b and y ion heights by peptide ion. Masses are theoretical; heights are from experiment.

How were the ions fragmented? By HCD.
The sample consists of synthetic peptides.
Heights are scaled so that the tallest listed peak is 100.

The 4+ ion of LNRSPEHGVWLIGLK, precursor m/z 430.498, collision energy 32
(147.1128, 34) [y1]
(159.1128, 1) [y3²⁺]
(215.6548, 5) [y4²⁺]
(228.1343, 1) [b2]
(260.1969, 10) [y2]
(284.6637, 1) [b5²⁺]
(317.2183, 67) [y3]
(349.1850, 1) [b6²⁺]
(392.8685, 3) [b10³⁺]
(417.7145, 15) [b7²⁺]
(430.3024, 75) [y4]
(443.2815, 1) [y8²⁺]
(446.2252, 100) [b8²⁺]
(471.2674, 2) [b4]
(495.7594, 89) [b9²⁺]
(511.8109, 1) [y9²⁺]
(535.9669, 3) [y14³⁺]
(543.3865, 7) [y5]
(568.3202, 1) [b5]
(576.3322, 1) [y10²⁺]
(588.7991, 41) [b10²⁺]
(645.3411, 24) [b11²⁺]
(697.3628, 9) [b6]
(729.4658, 3) [y6]
(828.5342, 1) [y7]
(834.4217, 4) [b7]
(885.5557, 1) [y8]
(891.4431, 3) [b8]
(990.5115, 8) [b9]
(1176.5908, 1) [b10]

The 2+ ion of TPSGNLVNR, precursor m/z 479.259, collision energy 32
(175.1190, 7) [y1]
(199.1077, 19) [b2]
(251.1608, 1) [y4²⁺]
(286.1397, 3) [b3]
(289.1619, 10) [y2]
(308.1823, 1) [y5²⁺]
(343.1612, 1) [b4]
(380.2090, 1) [y7²⁺]
(388.2303, 19) [y3]
(428.7354, 81) [y8²⁺]
(501.3144, 14) [y4]
(570.2882, 1) [b6]
(615.3573, 11) [y5]
(669.3566, 1) [b7]
(672.3787, 42) [y6]
(759.4108, 100) [y7]
(783.3995, 1) [b8]
(856.4636, 11) [y8]

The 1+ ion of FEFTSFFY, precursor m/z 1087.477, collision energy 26
(277.1183, 100) [b2]
(329.1496, 52) [y2]
(424.1867, 70) [b3]
(525.2344, 36) [b4]
(612.2664, 59) [b5]
(664.2977, 13) [y5]
(759.3348, 58) [b6]
(811.3661, 12) [y6]

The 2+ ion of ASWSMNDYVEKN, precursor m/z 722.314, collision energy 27
(133.0608, 12) [y1]
(159.0764, 10) [b2]
(261.1557, 45) [y2]
(345.1557, 4) [b3]
(390.1983, 35) [y3]
(432.1878, 12) [b4]
(489.2667, 20) [y4]
(550.2399, 7) [y9²⁺]
(643.2795, 39) [y10²⁺]
(652.3301, 17) [y5]
(767.3570, 16) [y6]
(792.2981, 3) [b7]
(881.4000, 52) [y7]
(1012.4404, 48) [y8]
(1099.4724, 100) [y9]
(1285.5518, 12) [y10]

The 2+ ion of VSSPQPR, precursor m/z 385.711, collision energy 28
(175.1190, 27) [y1]
(187.1077, 21) [b2]
(249.1452, 50) [y4²⁺]
(272.1717, 27) [y2]
(292.6612, 18) [y5²⁺]
(400.2303, 12) [y3]
(497.2831, 67) [y4]
(584.3151, 85) [y5]
(671.3471, 100) [y6]

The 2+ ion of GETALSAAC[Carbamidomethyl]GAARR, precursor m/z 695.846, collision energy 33
(175.1190, 78) [y1]
(187.0713, 32) [b2]
(288.1190, 44) [b3]
(359.1561, 52) [b4]
(460.2300, 10) [y9²⁺]
(472.2402, 19) [b5]
(516.7720, 17) [y10²⁺]
(530.3157, 10) [y5]
(552.2905, 11) [y11²⁺]
(602.8144, 100) [y12²⁺]
(667.3357, 11) [y13²⁺]
(701.3464, 20) [b8]
(761.3835, 21) [y7]
(832.4207, 22) [y8]
(919.4526, 46) [y9]
(1032.5367, 15) [y10]
(1216.5739, 22) [b13]

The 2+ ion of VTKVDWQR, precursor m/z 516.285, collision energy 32
(175.1190, 10) [y1]
(201.1234, 16) [b2]
(303.1775, 4) [y2]
(329.2183, 9) [b3]
(416.2272, 77) [y6²⁺]
(428.2867, 11) [b4]
(466.7511, 66) [y7²⁺]
(489.2568, 42) [y3]
(543.3137, 5) [b5]
(604.2838, 65) [y4]
(703.3522, 100) [y5]
(729.3930, 1) [b6]
(831.4471, 47) [y6]
(932.4948, 13) [y7]

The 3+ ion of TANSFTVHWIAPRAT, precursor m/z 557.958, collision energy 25
(120.0655, 1) [y1]
(173.0921, 32) [b2]
(222.6319, 1) [y4²⁺]
(258.1505, 1) [y5²⁺]
(287.1350, 3) [b3]
(374.1670, 2) [b4]
(407.7321, 1) [y7²⁺]
(429.7089, 1) [b8²⁺]
(444.2565, 6) [y4]
(476.2616, 6) [y8²⁺]
(515.2936, 9) [y5]
(521.2354, 1) [b5]
(522.7485, 1) [b9²⁺]
(525.7958, 3) [y9²⁺]
(576.3196, 10) [y10²⁺]
(579.2905, 1) [b10²⁺]
(614.8091, 1) [b11²⁺]
(628.3777, 6) [y6]
(649.8538, 16) [y11²⁺]
(693.3699, 24) [y12²⁺]
(741.3860, 6) [b13²⁺]
(750.3913, 100) [y13²⁺]
(776.9046, 1) [b14²⁺]
(785.9099, 10) [y14²⁺]
(814.4570, 5) [y7]
(858.4105, 1) [b8]
(951.5159, 3) [y8]
(1044.4897, 1) [b9]
(1050.5844, 1) [y9]
(1151.6320, 1) [y10]